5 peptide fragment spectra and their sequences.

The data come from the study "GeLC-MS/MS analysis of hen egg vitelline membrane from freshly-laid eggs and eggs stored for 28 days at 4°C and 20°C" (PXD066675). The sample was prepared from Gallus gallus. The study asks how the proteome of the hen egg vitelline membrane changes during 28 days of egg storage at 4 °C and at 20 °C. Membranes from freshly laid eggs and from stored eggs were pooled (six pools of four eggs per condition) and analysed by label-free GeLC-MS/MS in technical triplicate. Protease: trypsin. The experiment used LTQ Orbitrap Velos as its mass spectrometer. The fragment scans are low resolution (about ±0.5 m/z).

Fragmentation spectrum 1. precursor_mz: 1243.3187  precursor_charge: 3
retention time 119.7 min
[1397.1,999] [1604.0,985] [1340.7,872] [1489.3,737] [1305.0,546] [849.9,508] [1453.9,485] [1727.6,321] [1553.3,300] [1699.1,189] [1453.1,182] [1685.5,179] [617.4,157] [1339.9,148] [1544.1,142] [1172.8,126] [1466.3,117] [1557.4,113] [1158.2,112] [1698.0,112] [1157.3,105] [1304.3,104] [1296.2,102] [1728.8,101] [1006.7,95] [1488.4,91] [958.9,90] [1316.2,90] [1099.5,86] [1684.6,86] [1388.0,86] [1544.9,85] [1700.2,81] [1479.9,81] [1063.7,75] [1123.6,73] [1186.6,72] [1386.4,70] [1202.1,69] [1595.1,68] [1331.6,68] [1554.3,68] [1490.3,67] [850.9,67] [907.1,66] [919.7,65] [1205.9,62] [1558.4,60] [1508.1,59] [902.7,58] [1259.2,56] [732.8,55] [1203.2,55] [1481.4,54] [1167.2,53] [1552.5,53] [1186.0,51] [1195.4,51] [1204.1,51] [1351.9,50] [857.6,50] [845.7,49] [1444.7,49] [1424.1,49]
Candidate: ATSTYTQALLAYTFALAKDPQRTQELLDILDEK (90%)
Elemental formula: C167H267N41O55 | Protein match: Alpha-2-macroglobulin like 1 (A2ML1, A0A8V0ZQ48) | Taxon: Gallus gallus
Peak labels:
ion	m/z
b15	1604.0
y14 2+ or b16-H2O 2+	849.9
y25 2+	1453.1
y5	617.4
y23 2+	1339.9
y14	1698.0
y30 3+	1157.3
y22 2+	1304.3
y17 2+	1006.7
y26 2+	1488.4
b18 2+ or y8	958.9
y29 2+	1684.6
y29 3+	1123.6
y15 2+	907.1
y27 2+	1552.5
y7	845.7

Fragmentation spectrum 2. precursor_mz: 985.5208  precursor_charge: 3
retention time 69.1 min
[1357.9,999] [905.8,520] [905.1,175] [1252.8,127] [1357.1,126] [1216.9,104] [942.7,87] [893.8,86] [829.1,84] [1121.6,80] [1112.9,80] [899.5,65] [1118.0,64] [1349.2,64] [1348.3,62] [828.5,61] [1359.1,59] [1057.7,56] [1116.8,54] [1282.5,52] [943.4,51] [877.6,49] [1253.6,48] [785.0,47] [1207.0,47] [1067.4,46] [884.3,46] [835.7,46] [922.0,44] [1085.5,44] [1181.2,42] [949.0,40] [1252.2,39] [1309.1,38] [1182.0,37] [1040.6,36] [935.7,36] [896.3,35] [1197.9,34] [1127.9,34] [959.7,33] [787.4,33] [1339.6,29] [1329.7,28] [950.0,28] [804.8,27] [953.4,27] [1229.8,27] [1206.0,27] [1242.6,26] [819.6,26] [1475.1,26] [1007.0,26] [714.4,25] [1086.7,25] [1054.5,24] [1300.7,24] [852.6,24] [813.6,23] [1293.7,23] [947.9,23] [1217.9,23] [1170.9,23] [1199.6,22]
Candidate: LKPIAAEVYEHTEGSTTSYYAVAVVKK (99%)
Elemental formula: C135H212N32O42
Peak labels:
ion	m/z
y25 3+	905.1
y25 2+	1357.1
y22 2+	1216.9
y23-H2O 3+	829.1
y8	877.6
y21 2+	1181.2
y23 2+	1252.2
y9	1040.6
y12	1329.7
y7	714.4
y16 2+	852.6

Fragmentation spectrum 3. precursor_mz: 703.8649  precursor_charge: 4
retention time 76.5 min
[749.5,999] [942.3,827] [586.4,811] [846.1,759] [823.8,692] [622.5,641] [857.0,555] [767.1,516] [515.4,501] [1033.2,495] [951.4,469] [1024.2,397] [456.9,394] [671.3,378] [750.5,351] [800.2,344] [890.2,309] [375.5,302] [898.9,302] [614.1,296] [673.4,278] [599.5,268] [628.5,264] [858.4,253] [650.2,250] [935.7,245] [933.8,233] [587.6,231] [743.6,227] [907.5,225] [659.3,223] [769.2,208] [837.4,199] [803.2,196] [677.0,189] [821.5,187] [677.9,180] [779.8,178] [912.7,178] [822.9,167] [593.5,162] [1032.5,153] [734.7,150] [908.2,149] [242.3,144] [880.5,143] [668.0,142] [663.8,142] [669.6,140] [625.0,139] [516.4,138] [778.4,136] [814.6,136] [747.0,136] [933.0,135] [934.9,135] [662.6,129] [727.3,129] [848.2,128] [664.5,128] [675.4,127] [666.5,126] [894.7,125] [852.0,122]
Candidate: LKPVAAEVYEHTEGSTTSYYAVAVVK (90%)
Elemental formula: C128H198N30O41 | Protein match: Ovotransferrin (TFEW, Q4ADJ6) | Taxon: Gallus gallus
Peak labels:
ion	m/z
y7	749.5
y6	586.4
b23 3+	823.8
y16 2+ or b16 2+	857.0
y5	515.4
b18 2+	951.4
y8 2+	456.9
y7 isotope	750.5
y7 2+	375.5
y13 2+	673.4
y6 isotope	587.6
b17 2+	907.5
y8 or y17-H2O 2+	912.7
b19 2+	1032.5
b13 2+	734.7
b2	242.3
y5 isotope	516.4
b16-H2O 2+ or y16-H2O 2+	848.2

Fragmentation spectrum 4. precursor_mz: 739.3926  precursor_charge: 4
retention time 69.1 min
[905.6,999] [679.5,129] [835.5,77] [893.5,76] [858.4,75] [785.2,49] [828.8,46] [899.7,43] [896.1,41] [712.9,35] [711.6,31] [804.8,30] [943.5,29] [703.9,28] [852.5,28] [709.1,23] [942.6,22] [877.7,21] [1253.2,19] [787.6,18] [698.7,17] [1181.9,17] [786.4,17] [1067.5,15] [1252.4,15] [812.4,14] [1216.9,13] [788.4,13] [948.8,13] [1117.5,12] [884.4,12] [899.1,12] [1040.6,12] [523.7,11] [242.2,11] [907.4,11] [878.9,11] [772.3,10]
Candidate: LKPIAAEVYEHTEGSTTSYYAVAVVKK (90%)
Elemental formula: C135H212N32O42
Peak labels:
ion	m/z
y16 2+	852.5
y13 2+	709.1
y8	877.7

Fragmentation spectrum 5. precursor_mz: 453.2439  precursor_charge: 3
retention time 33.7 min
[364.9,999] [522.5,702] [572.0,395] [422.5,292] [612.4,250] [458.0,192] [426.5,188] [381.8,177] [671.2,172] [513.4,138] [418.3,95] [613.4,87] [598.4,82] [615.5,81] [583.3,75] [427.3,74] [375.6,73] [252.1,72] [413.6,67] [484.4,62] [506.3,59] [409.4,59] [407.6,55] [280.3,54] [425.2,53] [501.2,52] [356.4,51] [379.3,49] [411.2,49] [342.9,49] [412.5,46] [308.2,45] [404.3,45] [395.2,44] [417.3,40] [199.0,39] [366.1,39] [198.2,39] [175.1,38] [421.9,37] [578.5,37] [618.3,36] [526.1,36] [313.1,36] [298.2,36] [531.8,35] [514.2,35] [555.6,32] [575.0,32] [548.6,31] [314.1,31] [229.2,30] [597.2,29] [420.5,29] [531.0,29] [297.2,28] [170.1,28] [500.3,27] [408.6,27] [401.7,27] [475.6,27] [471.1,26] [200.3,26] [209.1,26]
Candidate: QSVEADINGLRR (98%)
Elemental formula: C55H96N20O20
Peak labels:
ion	m/z
y6 2+	364.9
y9 2+	522.5
y10 2+	572.0
y7 2+	422.5
b6-H2O	612.4
y8 2+ or b9 2+	458.0
y10 3+	381.8
y9-H2O 2+	513.4
b6-H2O isotope	613.4
y5-NH3	598.4
y11 2+ or y5	615.5
y1	175.1